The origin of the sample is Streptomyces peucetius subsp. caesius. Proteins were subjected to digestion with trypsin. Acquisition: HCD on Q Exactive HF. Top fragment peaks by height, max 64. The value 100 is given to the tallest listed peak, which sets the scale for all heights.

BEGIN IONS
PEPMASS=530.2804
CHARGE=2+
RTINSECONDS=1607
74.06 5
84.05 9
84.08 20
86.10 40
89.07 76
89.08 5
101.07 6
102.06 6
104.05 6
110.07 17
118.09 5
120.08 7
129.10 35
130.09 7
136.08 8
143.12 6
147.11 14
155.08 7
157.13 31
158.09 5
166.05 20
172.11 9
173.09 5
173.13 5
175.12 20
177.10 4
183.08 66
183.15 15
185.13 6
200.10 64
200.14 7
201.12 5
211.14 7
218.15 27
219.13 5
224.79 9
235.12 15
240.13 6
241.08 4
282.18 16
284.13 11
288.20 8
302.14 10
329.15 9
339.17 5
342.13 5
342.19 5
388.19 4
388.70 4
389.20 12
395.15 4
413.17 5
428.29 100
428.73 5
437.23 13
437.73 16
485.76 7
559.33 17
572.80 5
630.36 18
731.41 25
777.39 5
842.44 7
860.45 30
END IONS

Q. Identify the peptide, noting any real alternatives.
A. AQETAMPIAK
Match confidence: near certain, 99%

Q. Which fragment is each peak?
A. 428.29 y4, 183.08 b2-NH3, 200.10 b2, 86.10 L/I immonium, 129.10 y1-H2O, 157.13 IA-CO internal, 860.45 y8, 218.15 y2, 731.41 y7, 84.08 K-NH3 immonium, 630.36 y6, 559.33 y5, 282.18 PIA internal, 183.15 PI-CO internal, 147.11 y1, 284.13 ETA-H2O internal, 302.14 ETA internal, 329.15 b3, 84.05 E-H2O immonium, 172.11 a2, 485.76 y9-H2O++, 842.44 y8-H2O, 211.14 PI internal, 130.09 y1-NH3, 200.14 y2-H2O, 155.08 TA-H2O internal, 102.06 E immonium, 101.07 Q immonium, 185.13 IA internal, 104.05 M immonium, 173.09 TA internal, 342.19 MPI internal, 201.12 y2-NH3, 413.17 b4-NH3, 74.06 T immonium

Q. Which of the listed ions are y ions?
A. y1, y2, y4, y5, y6, y7 and y8.